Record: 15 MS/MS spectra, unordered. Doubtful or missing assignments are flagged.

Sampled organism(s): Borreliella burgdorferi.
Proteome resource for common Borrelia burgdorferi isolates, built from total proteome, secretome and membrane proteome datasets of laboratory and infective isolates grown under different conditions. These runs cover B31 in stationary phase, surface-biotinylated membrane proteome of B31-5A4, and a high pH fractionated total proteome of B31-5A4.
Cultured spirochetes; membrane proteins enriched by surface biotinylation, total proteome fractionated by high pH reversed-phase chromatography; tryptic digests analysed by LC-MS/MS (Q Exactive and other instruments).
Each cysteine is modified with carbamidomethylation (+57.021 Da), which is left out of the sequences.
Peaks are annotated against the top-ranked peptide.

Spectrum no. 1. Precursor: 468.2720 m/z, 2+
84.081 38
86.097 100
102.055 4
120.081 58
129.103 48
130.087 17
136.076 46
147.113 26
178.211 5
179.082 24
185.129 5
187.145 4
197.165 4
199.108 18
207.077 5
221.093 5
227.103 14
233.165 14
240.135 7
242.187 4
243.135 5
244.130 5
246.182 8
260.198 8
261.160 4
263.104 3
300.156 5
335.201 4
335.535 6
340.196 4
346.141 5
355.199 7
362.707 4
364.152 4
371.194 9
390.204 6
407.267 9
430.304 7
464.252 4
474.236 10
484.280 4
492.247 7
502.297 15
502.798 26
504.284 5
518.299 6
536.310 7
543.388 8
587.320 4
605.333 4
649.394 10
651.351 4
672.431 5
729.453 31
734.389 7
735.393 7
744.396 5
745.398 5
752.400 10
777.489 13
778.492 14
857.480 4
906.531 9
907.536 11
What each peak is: y1 +K at 147.113 | y2 +V at 246.182 | y4 +AI at 430.304 | y5 +L at 543.388 | y6 +E at 672.431 | y7 +G at 729.453 | b2 +(+42.01)-YG at 263.104 | y1-H2O at 129.103 | y1-NH3 at 130.087 | a3 at 364.152 | internal GEL at 300.156 | internal GELA at 371.194 | Imm-K-NH3 at 84.081 | Imm-L/I at 86.097 | Imm-E at 102.055 | Imm-Y at 136.076
Best hit: (+42.01)-YGELAIVK picked at isotope +1
Chance of being right: 90%
Modifications: acetylation on the N-terminus | Molecular formula: C44H71N9O13 | Order not shown by the fragments: A5-I6

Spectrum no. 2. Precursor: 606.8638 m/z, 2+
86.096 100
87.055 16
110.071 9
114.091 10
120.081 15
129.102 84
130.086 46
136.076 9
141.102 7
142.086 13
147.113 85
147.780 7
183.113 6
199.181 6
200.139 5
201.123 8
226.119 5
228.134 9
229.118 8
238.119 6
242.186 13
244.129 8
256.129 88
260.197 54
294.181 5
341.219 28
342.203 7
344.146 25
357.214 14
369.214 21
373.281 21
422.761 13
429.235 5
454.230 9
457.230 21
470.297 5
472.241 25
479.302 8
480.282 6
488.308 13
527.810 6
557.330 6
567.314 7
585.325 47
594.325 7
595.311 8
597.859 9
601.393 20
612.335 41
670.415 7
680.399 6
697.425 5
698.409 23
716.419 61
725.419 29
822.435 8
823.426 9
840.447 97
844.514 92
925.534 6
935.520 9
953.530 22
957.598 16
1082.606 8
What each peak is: -
Best hit: no confident match

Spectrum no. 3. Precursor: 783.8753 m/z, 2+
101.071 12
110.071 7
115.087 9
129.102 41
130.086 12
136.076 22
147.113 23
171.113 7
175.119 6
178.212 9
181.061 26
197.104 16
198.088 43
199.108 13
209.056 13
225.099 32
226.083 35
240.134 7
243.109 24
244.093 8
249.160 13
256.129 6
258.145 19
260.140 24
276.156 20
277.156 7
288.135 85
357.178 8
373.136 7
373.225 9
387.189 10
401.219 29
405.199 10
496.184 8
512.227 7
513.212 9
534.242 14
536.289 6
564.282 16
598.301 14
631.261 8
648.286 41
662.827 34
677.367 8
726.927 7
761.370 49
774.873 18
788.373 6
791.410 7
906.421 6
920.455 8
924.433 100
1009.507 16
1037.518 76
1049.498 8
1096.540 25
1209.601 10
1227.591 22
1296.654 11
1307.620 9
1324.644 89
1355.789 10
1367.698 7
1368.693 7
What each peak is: -
Best hit: no peptide assigned

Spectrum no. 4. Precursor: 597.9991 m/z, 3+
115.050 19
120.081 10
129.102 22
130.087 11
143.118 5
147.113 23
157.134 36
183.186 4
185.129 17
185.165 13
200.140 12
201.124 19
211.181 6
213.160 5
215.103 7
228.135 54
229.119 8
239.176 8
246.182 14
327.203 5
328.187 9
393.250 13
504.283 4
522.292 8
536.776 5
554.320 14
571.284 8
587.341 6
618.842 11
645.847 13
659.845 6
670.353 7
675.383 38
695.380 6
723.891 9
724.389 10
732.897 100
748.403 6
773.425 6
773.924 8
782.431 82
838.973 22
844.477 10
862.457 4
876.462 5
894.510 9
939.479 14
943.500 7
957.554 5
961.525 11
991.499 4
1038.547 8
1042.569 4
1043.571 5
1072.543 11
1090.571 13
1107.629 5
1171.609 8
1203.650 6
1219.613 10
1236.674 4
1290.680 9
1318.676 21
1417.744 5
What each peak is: y1 +K at 147.113 | y2 +V at 246.182 | y3 +F at 393.250 | y4 +E at 522.292 | y7 +PFK at 894.510 | y9 +GR at 1107.629 | y10 +E at 1236.674 | y10²⁺ at 618.842 | y11²⁺ +L at 675.383 | y12²⁺ +D at 732.897 | y13²⁺ +V at 782.431 | y14²⁺ +L at 838.973 | b5 at 554.320 | y1-H2O at 129.102 | y1-NH3 at 130.087 | y4-H2O at 504.283 | y12-H2O²⁺ at 723.891 | y12-NH3²⁺ at 724.389 | y13-H2O²⁺ at 773.425 | y13-NH3²⁺ at 773.924 | internal LV-CO at 185.165 | internal DL-CO at 201.124 | internal LV at 213.160 | internal VD at 215.103 | internal DL at 229.119 | internal LVD at 328.187 | internal PFKEFV at 748.403 | Imm-F at 120.081
Best hit: (+42.01)-ALVDLEGRPFKEFVK picked at isotope +2
Chance of being right: 90%
Modifications: acetylation on the N-terminus | Molecular formula: C84H132N20O23 | Order not shown by the fragments: G7-R8, P9-K11

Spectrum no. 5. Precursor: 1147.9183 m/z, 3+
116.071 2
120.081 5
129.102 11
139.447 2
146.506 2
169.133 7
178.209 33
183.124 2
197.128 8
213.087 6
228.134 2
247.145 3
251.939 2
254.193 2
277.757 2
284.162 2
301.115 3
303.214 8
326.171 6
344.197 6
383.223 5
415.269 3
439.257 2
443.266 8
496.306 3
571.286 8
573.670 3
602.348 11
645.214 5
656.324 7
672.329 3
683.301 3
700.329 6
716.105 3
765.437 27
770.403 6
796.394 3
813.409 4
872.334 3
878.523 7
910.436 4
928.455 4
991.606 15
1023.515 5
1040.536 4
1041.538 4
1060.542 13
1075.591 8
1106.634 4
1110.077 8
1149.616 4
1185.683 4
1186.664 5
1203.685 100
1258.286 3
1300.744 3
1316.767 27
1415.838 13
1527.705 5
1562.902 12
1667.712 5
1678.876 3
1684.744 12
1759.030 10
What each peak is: -
Best hit: no peptide assigned

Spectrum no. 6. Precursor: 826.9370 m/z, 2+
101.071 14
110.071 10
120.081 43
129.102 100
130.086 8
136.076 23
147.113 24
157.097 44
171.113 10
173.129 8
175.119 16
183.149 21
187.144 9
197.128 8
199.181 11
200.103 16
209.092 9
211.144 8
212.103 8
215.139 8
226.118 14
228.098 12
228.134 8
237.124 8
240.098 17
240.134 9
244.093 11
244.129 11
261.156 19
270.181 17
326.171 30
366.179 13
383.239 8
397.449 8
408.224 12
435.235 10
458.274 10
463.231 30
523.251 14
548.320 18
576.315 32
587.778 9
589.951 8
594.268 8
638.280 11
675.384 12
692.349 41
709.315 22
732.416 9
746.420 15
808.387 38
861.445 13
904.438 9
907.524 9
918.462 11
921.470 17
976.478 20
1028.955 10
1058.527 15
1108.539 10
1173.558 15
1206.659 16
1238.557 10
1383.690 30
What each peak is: y1 +K at 147.113 | y2 +N at 261.156 | y3 +F at 408.224 | y4 +D at 523.251 | y5 +D at 638.280 | y6 +A at 709.315 | y7 +V at 808.387 | y8 +I at 921.470 | y9 +H at 1058.527 | y10 +D at 1173.558 | y12 +PL at 1383.690 | y12²⁺ at 692.349 | y1-H2O at 129.102 | y1-NH3 at 130.086 | y2-NH3 at 244.129 | y8-NH3 at 904.438 | internal PLD at 326.171 | internal LDH at 366.179 | internal PLDH at 463.231 | internal PLDHI at 576.315 | internal PLDHIV at 675.384 | Imm-H at 110.071 | Imm-F at 120.081
Best hit: (+42.01)-ILPLDHIVADDFNK picked at isotope +1
Chance of being right: 99%
Modifications: acetylation on the N-terminus | Molecular formula: C76H118N18O23 | Order not shown by the fragments: I1-L2, P3-L4

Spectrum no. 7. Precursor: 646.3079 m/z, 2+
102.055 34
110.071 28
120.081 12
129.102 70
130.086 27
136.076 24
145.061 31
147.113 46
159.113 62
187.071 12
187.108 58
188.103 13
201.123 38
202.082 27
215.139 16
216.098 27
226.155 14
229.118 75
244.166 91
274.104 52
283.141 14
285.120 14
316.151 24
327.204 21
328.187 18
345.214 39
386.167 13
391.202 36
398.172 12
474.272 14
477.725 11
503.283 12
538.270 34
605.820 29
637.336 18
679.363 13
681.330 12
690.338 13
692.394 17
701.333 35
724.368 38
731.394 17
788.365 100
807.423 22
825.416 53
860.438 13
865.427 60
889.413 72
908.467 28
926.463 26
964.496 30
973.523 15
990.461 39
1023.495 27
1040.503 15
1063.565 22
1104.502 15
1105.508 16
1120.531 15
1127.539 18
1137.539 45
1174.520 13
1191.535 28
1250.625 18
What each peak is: y1 +K at 147.113 | y2 +P at 244.166 | y3 +M(+15.99) at 391.202 | y4 +F at 538.270 | y5 +Y at 701.333 | y6 +S at 788.365 | y7 +T at 889.413 | y8 +T at 990.461 | y9 +N at 1104.502 | y10 +S at 1191.535 | b2 +VS at 187.108 | y1-H2O at 129.102 | y1-NH3 at 130.086 | y2-H2O at 226.155 | y3-CH4SO at 327.204 | y4-CH4SO at 474.272 | y5-CH4SO at 637.336 | y6-CH4SO at 724.368 | y7-CH4SO at 825.416 | y8-CH4SO at 926.463 | y9-CH4SO at 1040.503 | y10-CH4SO at 1127.539 | b3-H2O at 283.141 | a2 at 159.113 | internal SYF at 398.172 | Imm-F at 120.081 | Imm-Y at 136.076 | y9 isotope at 1105.508
Best hit: VSNTTSYFM(+15.99)PK picked at isotope +1
Chance of being right: 99%
Modifications: oxidation on M9 | Molecular formula: C57H87N13O19S | Order not shown by the fragments: none

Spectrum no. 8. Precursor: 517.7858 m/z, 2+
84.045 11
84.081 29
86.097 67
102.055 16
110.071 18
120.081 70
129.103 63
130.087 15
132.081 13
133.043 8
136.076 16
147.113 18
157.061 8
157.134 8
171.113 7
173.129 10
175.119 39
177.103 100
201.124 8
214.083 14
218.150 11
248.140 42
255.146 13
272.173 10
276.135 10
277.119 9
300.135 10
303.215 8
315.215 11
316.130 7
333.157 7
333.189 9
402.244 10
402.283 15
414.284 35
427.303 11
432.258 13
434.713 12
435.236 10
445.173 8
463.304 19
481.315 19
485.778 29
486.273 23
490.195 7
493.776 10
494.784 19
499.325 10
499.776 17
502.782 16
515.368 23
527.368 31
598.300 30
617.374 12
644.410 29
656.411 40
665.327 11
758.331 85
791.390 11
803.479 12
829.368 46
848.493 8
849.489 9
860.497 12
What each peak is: -
Best hit: unknown

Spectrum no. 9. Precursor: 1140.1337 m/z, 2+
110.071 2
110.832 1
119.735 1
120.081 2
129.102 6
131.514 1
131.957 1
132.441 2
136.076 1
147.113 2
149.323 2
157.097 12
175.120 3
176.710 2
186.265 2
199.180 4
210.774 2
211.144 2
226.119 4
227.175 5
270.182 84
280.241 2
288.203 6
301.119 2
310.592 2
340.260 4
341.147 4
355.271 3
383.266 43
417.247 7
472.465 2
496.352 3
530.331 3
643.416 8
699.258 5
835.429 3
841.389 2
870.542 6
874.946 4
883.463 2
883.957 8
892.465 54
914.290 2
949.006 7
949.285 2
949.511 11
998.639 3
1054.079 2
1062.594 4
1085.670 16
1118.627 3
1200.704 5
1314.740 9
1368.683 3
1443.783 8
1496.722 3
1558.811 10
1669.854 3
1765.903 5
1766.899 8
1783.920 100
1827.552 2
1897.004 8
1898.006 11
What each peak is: y1 +R at 175.120 | y2 +I at 288.203 | y3 +E at 417.247 | y4 +I at 530.331 | y5 +I at 643.416 | y7 +NI at 870.542 | y8 +K at 998.639 | y9 +S at 1085.670 | y10 +D at 1200.704 | y11 +N at 1314.740 | y12 +E at 1443.783 | y13 +D at 1558.811 | y15 +PQ at 1783.920 | y15²⁺ at 892.465 | y16 +L at 1897.004 | y16²⁺ at 949.006 | y14-NH3 at 1669.854 | y14-NH3²⁺ at 835.429 | y15-H2O at 1765.903 | y15-NH3 at 1766.899 | y15-H2O²⁺ at 883.463 | y15-NH3²⁺ at 883.957 | internal LL-CO at 199.180 | internal LP at 211.144 | internal PQ at 226.119 | internal LL at 227.175 | internal LLL at 340.260 | internal PQD at 341.147 | internal PQDEND at 699.258 | y16²⁺ isotope at 949.511 | y16 isotope at 1898.006
Best hit: (+42.01)-ILLLPQDENDSKNIIIEIR picked at isotope +1
Chance of being right: 99%
Modifications: acetylation on the N-terminus | Molecular formula: C101H172N26O33 | Order not shown by the fragments: I1-L3, P5-Q6, N13-I14

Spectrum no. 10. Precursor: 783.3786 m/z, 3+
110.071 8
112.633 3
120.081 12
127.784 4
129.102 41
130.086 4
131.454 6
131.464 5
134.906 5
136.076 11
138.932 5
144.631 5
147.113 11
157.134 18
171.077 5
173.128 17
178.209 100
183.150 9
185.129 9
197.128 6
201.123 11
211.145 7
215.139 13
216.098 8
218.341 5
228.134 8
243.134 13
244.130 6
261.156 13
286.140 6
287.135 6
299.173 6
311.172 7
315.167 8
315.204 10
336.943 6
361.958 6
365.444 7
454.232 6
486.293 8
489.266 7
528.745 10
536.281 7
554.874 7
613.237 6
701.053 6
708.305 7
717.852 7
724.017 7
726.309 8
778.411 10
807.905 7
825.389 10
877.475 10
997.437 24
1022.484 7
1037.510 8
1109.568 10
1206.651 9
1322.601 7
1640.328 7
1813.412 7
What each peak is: -
Best hit: no reliable match

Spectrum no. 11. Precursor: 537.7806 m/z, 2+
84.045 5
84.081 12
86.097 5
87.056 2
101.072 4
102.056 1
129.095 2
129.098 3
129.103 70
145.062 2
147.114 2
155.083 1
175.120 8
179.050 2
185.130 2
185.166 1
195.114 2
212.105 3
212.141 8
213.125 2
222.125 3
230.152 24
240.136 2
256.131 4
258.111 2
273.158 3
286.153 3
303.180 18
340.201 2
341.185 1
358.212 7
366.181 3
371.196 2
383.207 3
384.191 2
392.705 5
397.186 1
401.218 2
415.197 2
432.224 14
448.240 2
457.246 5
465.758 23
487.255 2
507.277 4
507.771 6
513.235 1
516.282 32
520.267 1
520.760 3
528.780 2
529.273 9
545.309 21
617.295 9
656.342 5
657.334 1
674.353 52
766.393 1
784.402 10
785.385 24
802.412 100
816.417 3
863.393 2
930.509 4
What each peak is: y1 +R at 175.120 | y2 +Q at 303.180 | y3 +E at 432.224 | y4 +I at 545.309 | y4²⁺ at 273.158 | y5 +E at 674.353 | y6 +Q at 802.412 | y7 +K at 930.509 | y7²⁺ at 465.758 | y2-NH3 at 286.153 | y3-NH3 at 415.197 | y5-H2O at 656.342 | y6-H2O at 784.402 | y6-NH3 at 785.385 | y6-H2O²⁺ at 392.705 | y7-NH3²⁺ at 457.246 | b4-H2O²⁺ at 256.131 | precursor-NH3²⁺ at 528.780 | internal QE at 258.111 | internal QEI at 371.196 | Imm-E-H2O at 84.045 | Imm-K-NH3 at 84.081 | Imm-L/I at 86.097 | Imm-Q at 101.072 | Imm-E at 102.056 | precursor-NH3²⁺ isotope at 529.273 | y5-H2O isotope at 657.334
Best hit: (+42.01)-TKQEIEQR picked at isotope +1
Chance of being right: 90%
Modifications: acetylation on the N-terminus | Molecular formula: C44H76N14O17 | Order not shown by the fragments: none

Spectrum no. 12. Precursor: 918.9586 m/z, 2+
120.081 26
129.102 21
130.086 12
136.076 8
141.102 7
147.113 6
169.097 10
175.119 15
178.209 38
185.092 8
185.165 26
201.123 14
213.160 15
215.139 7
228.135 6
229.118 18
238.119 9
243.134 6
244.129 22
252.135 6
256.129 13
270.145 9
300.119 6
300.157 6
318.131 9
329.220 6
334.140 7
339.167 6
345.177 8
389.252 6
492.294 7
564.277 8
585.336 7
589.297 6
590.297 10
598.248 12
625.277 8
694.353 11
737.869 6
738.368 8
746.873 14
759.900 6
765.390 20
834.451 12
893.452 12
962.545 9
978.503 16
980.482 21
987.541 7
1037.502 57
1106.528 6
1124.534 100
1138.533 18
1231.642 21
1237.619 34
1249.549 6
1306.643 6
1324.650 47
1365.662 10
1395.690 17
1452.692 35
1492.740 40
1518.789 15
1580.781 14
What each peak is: y1 +K at 147.113 | y5 at 625.277 | y6 +L at 738.368 | y8 +NQ at 980.482 | y10 +EK at 1237.619 | y11 +Q at 1365.662 | b2 +KD at 244.129 | y1-H2O at 129.102 | y1-NH3 at 130.086 | a3 at 329.220 | Imm-F at 120.081
Best hit: KDINQEKNQLN(+0.98)TFN(+0.98)K picked at isotope +1
Chance of being right: 75%
Not ruled out: KDIN(+0.98)QEKNQLN(+0.98)TFN(+0.98)K (confidence 15%)

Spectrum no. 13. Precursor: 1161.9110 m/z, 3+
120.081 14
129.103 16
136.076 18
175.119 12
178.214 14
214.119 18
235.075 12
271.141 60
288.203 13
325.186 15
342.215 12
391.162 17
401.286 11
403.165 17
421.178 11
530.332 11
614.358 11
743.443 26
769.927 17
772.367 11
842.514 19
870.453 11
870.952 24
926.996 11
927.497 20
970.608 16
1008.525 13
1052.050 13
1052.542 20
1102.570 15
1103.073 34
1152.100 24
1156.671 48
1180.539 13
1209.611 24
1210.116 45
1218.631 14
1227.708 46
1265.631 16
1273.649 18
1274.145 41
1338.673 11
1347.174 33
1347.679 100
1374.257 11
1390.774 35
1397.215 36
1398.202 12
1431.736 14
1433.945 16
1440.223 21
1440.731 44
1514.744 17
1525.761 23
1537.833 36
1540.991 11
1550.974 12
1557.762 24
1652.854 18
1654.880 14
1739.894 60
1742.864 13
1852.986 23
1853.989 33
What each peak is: y1 +R at 175.119 | y2 +L at 288.203 | y3 +I at 401.286 | y4 +E at 530.332 | y6 +NV at 743.443 | y7 +V at 842.514 | y8 +K at 970.608 | y10 +GE at 1156.671 | y11 +A at 1227.708 | y11²⁺ at 614.358 | y12 +Y at 1390.774 | y13 +F at 1537.833 | y14 +D at 1652.854 | y15 +S at 1739.894 | y15²⁺ at 870.453 | y16 +I at 1852.986 | y16²⁺ at 926.996 | y17²⁺ +Y at 1008.525 | y18²⁺ +S at 1052.050 | y19²⁺ +T at 1102.570 | y20²⁺ +V at 1152.100 | y21²⁺ +D at 1209.611 | y22²⁺ +Q at 1273.649 | y23²⁺ +F at 1347.174 | y25²⁺ +SV at 1440.223 | b2 +VN at 214.119 | b3 +G at 271.141 | b11 at 1180.539 | y23-NH3²⁺ at 1338.673 | b8-H2O at 772.367 | internal SM(+15.99) at 235.075 | internal KVN at 342.215 | internal FQD at 391.162 | internal VSM(+15.99)S at 421.178 | Imm-F at 120.081 | Imm-Y at 136.076 | y15²⁺ isotope at 870.952 | y16²⁺ isotope at 927.497 | y18²⁺ isotope at 1052.542 | y19²⁺ isotope at 1103.073 | y21²⁺ isotope at 1210.116 | y22²⁺ isotope at 1274.145 | y23²⁺ isotope at 1347.679 | y25²⁺ isotope at 1440.731 | y16 isotope at 1853.989
Best hit: VNGVSM(+15.99)SVFQDVTSYISDFYAGEKVNVEILR picked at isotope +1
Chance of being right: 90%
Not ruled out: VNGVSM(+15.99)SVFQ(+0.98)DVTSYISDFYAGEKVNVEILR (confidence 10%)
Modifications: oxidation on M6 | Molecular formula: C155H240N38O51S | Order not shown by the fragments: V1-N2, V4-M6, S7-V8, G22-E23, N26-V27

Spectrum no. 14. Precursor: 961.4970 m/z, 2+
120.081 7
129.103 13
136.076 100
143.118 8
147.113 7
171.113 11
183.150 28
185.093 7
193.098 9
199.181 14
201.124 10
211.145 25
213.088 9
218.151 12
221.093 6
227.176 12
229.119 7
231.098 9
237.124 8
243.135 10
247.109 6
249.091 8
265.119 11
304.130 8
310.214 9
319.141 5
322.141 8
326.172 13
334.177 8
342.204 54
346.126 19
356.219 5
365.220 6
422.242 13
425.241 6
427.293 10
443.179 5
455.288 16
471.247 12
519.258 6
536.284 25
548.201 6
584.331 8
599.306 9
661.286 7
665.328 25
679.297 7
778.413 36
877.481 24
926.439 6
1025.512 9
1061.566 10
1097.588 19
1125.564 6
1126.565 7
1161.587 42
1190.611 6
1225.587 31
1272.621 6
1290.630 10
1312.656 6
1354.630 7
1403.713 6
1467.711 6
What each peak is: -
Best hit: unassigned

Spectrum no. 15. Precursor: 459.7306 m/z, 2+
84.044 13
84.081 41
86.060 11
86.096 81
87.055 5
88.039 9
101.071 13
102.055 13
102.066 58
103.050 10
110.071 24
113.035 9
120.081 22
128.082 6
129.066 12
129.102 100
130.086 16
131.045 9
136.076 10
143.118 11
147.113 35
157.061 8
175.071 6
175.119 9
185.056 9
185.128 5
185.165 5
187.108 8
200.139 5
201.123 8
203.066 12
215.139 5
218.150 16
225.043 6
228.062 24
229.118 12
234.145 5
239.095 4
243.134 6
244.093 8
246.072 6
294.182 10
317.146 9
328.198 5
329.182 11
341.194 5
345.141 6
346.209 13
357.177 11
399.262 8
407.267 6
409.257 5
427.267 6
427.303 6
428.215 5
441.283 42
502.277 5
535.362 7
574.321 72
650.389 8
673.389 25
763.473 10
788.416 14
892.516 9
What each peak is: y1 +K at 147.113 | y2 +A at 218.150 | y3 +Q at 346.209 | y5 +LD at 574.321 | y6 +V at 673.389 | y7 +D at 788.416 | y1-H2O at 129.102 | y1-NH3 at 130.086 | y2-H2O at 200.139 | y2-NH3 at 201.123 | y3-H2O at 328.198 | y3-NH3 at 329.182 | a1 at 102.055 | internal LDQ at 357.177 | internal LDQA at 428.215 | Imm-Q-NH3 at 84.044 | Imm-K-NH3 at 84.081 | Imm-L/I at 86.096 | Imm-D at 88.039 | Imm-Q at 101.071
Best hit: (+42.01)-SDVLDQAK picked at isotope +1
Chance of being right: 90%
Modifications: acetylation on the N-terminus | Molecular formula: C38H64N10O16 | Order not shown by the fragments: L4-D5